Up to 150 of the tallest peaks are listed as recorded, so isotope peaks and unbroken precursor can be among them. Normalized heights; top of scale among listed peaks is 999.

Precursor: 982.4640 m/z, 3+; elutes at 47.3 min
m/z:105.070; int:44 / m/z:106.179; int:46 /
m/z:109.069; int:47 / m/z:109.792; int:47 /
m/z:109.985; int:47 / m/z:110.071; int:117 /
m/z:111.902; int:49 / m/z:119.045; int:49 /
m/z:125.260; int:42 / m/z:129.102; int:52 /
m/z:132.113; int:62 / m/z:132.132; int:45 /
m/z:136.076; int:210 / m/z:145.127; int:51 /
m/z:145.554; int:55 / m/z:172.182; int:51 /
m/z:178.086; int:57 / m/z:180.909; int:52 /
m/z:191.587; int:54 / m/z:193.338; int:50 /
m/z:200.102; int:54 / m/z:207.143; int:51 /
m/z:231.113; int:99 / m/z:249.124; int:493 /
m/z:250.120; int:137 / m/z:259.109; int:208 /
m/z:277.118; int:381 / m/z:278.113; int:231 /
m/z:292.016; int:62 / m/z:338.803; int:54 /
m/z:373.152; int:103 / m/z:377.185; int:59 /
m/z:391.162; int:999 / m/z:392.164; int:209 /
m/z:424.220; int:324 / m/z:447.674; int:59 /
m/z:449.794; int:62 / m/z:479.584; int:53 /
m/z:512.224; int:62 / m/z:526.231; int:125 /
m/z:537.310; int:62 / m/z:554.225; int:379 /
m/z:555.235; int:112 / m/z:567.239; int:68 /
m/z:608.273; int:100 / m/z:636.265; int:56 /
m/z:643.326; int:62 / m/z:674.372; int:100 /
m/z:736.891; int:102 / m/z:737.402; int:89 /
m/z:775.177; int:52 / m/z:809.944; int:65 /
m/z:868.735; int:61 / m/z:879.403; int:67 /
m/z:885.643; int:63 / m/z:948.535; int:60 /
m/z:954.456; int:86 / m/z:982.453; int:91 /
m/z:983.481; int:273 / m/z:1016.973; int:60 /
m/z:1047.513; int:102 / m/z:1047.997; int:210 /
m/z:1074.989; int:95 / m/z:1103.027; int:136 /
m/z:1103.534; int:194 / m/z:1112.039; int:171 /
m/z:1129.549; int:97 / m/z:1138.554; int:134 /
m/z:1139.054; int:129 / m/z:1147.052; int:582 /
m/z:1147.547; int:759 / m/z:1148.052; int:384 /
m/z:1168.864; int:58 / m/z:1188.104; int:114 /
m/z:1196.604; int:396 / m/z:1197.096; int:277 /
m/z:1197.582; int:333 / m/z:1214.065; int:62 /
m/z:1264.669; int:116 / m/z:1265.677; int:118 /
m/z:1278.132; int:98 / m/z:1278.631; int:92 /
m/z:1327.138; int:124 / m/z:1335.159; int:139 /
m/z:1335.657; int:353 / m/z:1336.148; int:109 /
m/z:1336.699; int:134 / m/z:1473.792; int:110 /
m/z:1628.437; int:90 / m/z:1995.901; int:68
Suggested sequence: (ac)-AYNYVAQEVDDYHAFQTLTHIYNK, probable
Elemental formula: C135H189N33O42; Calculated mass: 2944.3668 Da; Explained intensity: 66%; Bonds covered: 10 of 23; Taxon: Homo sapiens; Observed mass: 2944.370 Da
Assignments:
y(3): 424.220
y(4): 537.310
y(5): 674.372
y(10): 1264.669
y(12)(2+): 736.891
y(17)(2+): 1047.513
y(19)(2+): 1147.052
y(20)(2+): 1196.604
y(21)(2+): 1278.132
y(22)(2+): 1335.159
b(2): 277.118
b(3): 391.162
b(4): 554.225
y(1)-H2O: 129.102
y(18)-NH3(2+): 1103.027
y(19)-NH3(2+): 1138.554
b(2)-H2O: 259.109
b(3)-H2O: 373.152
b(5)-NH3: 636.265
a(2): 249.124
a(4): 526.231
internal YN-CO: 250.120
internal YN: 278.113
internal NYV: 377.185
Imm-H: 110.071
Imm-Y: 136.076
b(3) isotope: 392.164
y(18)-NH3(2+) isotope: 1103.534
y(19)-NH3(2+) isotope: 1139.054
y(19)(2+) isotope: 1147.547
y(19)(2+) 2nd isotope: 1148.052
y(20)(2+) isotope: 1197.096
y(10) isotope: 1265.677
y(21)(2+) isotope: 1278.631
y(22)(2+) isotope: 1335.657
y(22)(2+) 2nd isotope: 1336.148

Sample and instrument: The sample was sourced from Homo sapiens. The protease used was trypsin. Fragmentation: HCD.